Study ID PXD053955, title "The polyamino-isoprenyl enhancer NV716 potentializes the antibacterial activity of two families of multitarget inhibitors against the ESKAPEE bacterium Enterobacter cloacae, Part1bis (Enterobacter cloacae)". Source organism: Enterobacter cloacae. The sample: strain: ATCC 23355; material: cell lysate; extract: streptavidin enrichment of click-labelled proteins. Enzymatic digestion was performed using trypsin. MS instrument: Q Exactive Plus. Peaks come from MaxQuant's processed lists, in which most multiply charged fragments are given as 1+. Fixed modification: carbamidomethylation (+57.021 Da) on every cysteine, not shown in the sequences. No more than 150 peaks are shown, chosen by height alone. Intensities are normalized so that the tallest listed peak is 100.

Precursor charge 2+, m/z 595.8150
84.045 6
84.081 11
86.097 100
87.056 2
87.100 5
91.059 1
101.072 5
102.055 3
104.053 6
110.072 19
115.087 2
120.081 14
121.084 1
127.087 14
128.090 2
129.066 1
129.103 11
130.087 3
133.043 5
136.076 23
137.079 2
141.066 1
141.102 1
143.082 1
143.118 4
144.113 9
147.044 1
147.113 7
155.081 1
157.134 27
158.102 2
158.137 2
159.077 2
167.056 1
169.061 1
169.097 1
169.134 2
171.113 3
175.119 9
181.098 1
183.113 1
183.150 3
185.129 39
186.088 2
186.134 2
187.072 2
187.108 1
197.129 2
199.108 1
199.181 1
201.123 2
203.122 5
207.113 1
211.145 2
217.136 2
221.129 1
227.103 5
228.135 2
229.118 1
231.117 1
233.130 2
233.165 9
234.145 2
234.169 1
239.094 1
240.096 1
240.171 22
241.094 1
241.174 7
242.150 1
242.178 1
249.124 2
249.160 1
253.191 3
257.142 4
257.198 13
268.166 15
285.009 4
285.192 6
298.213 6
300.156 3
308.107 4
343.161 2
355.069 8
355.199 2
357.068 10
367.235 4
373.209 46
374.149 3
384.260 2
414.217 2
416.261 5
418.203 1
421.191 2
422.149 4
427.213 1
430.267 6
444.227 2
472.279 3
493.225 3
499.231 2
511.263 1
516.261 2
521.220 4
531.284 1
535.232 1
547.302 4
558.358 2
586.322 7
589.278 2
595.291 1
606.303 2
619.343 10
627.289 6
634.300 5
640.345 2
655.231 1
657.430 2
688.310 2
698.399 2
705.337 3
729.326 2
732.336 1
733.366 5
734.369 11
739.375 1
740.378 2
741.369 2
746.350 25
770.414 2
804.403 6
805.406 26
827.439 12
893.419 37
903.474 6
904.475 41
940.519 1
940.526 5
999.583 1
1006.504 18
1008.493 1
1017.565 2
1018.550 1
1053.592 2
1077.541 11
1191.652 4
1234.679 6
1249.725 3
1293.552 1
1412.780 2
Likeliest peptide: IALFCNVPEK 0.99
Modifications: only the fixed ones
Chemical formula: C54H87N13O15S
Monoisotopic mass: 1189.6165 Da
Error: -0.9 ppm
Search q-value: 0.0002
Neutral mass: 1189.615 Da
Residues the ladder does not order: P8-E9
Matched peaks: {"86.10": "Imm-L/I", "373.21": "y3", "185.13": "b2", "893.42": "y7", "157.13": "a2", "746.35": "y6", "1006.50": "y8", "120.08": "Imm-F", "84.08": "Imm-K-NH3", "129.10": "y1-H2O", "1077.54": "y9", "147.11": "y1", "586.32": "y5", "298.21": "b3", "84.05": "Imm-E-H2O", "87.10": "Imm-L/I 13C", "133.04": "Imm-C(cam)", "227.10": "int PE", "521.22": "int FCNV", "308.11": "int FC", "422.15": "int FCN", "472.28": "y4", "374.15": "int CNV", "130.09": "y1-NH3", "102.06": "Imm-E", "197.13": "int VP", "355.20": "y3-H2O", "87.06": "Imm-N", "186.13": "b2 13C", "421.19": "int LFC", "169.13": "int VP-CO", "729.33": "y6-NH3", "158.14": "a2 13C", "199.11": "int PE-CO", "535.23": "int LFCN", "121.08": "Imm-F 13C"}